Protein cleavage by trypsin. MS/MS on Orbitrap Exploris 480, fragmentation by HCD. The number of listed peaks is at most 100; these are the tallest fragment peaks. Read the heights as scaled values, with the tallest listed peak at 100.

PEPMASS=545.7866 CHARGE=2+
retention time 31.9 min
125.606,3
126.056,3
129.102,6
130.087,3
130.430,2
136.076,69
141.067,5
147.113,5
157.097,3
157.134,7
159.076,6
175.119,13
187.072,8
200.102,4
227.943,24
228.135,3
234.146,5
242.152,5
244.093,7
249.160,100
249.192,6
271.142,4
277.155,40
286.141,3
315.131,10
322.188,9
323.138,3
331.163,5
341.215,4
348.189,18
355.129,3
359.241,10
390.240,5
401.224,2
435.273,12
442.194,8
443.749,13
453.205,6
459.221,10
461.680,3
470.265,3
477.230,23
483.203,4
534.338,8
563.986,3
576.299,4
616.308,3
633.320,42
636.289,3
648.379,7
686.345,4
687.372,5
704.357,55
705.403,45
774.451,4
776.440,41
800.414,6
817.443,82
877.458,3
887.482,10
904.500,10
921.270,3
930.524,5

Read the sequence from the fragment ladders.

Precursor neutral mass is 1089.559 Da (m/z 545.7866, charge state 2+).

y ladder, starting at 19.018 for water plus a proton, read from the C-terminus:
y1 175.119: +156.101 = R
y2 322.188: +147.069 = F
y3 435.273: +113.085 = L/I
y4 534.338: +99.065 = V
y5 648.379: +114.041 = N
y6 705.403: +57.024 = G
y7 776.440: +71.037 = A
y8 904.500: +128.060 = Q
Gap from the last y ion to MH+: 186.07 = tentatively W, or A + D, or E + G, order unknown

In the b series, reading runs from the N-terminus and begins at a proton (1.007):
b(n) 187.072: +186.065 = tentatively W, or A + D, or E + G, order unknown
b(n) 315.131: +128.059 = Q

From these steps alone: [186.065 Da]QAGNVLFR. Read L as L or I.

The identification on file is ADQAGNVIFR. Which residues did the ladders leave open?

The gap of 186.065 is AD, calculated 186.064.
The whole peptide comes to 1089.557 Da, against 1089.559 measured.

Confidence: 0.99
Matched peaks: 159.076 [a2], 175.119 [y1], 187.072 [b2], 271.142 [GNV internal], 315.131 [b3], 322.188 [y2], 435.273 [y3], 534.338 [y4], 648.379 [y5], 705.403 [y6], 776.440 [y7], 887.482 [y8-NH3], 904.500 [y8]